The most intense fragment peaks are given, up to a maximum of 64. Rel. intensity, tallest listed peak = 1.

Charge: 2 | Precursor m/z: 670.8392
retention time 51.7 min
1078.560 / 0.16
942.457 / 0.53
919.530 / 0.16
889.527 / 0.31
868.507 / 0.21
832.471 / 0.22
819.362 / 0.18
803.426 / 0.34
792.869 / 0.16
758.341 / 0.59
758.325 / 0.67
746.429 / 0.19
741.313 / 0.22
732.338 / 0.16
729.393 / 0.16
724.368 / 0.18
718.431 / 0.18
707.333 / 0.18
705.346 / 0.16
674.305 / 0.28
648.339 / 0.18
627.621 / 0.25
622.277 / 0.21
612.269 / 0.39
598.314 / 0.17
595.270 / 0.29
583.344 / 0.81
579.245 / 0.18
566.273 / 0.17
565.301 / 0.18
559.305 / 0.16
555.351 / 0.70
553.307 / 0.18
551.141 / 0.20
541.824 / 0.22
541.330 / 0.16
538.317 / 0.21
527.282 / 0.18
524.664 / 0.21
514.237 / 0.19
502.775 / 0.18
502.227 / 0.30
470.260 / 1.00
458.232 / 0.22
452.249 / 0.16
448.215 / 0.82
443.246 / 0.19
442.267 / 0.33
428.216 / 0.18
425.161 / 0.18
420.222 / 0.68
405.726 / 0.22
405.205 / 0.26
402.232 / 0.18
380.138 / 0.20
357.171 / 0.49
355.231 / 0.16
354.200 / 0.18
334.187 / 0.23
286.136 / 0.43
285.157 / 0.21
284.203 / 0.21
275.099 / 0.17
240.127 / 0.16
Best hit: ADVIALYGLNYE, 99%
PTMs: none | Molecular formula: C62H93N13O20 | Error: -1.6 ppm | Backbone bonds with an ion: 7 of 11 | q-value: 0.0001 | From protein: Phytoene/squalene synthase family protein (CCNA_02066, A0A0H3CB12) | Protein's organism: Caulobacter vibrioides | Measured neutral mass: 1339.664 Da | Cleavage: one end was not made by the enzyme
Peaks accounted for: 470.260 -> b(5); 448.215 -> int. YGLN; 583.344 -> b(6); 555.351 -> a(6); 758.341 -> y(6); 942.457 -> y(8); 286.136 -> b(3); 803.426 -> b(8); 442.267 -> a(5); 595.270 -> y(5); 741.313 -> y(6)-NH3; 285.157 -> int. GLN; 425.161 -> y(3); 452.249 -> b(5)-H2O

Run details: Source species: Caulobacter vibrioides NA1000. Proteolysis: trypsin. Mass spectrometer used: timsTOF Pro.